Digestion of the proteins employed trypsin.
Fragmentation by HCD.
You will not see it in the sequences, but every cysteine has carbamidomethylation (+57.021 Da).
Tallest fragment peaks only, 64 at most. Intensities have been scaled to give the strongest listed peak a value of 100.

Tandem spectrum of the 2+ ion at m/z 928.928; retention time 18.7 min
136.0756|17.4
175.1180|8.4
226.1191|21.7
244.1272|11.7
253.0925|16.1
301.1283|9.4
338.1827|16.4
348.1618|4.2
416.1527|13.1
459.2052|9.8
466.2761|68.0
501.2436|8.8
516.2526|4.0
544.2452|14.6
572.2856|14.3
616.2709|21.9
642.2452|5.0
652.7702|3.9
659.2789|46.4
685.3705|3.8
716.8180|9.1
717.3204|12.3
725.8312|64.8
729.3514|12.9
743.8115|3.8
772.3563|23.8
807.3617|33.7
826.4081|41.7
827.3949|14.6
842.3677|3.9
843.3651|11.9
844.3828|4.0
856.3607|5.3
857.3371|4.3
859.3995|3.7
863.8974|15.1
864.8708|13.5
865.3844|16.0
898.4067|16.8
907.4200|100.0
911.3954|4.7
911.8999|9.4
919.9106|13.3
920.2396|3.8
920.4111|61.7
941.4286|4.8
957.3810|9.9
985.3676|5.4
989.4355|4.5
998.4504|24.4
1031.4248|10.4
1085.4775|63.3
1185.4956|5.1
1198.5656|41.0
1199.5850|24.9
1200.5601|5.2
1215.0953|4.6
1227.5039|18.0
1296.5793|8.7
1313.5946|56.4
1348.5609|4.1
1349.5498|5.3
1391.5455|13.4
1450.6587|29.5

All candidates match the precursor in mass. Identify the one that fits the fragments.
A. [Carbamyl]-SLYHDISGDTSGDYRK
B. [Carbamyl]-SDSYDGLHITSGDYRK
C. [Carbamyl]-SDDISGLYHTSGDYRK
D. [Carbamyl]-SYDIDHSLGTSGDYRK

The answer is A. Matched b and y ions per candidate: 18 for A, 5 for B, 5 for C and 5 for D.

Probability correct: 99%
Assignments:
- 136.0756: Imm-Y
- 226.1191: b2-H2O+
- 244.1272: b2+
- 253.0925: int. HD
- 301.1283: int. YH
- 416.1527: int. YHD
- 466.2761: y3+
- 516.2526: a4+
- 544.2452: b4+
- 659.2789: b5+
- 716.8180: y13-H2O++
- 717.3204: y13-NH3++
- 725.8312: y13++
- 772.3563: b6+
- 807.3617: y14++
- 826.4081: y7+
- 859.3995: b7+
- 863.8974: y15++
- 898.4067: b8-H2O+
- 919.9106: prec-H2O++
- 920.4111: prec-NH3++
- 941.4286: y8+
- 998.4504: y9+
- 1031.4248: b9+
- 1085.4775: y10+
- 1198.5656: y11+
- 1296.5793: y12-NH3+
- 1313.5946: y12+
- 1391.5455: b13+
- 1450.6587: y13+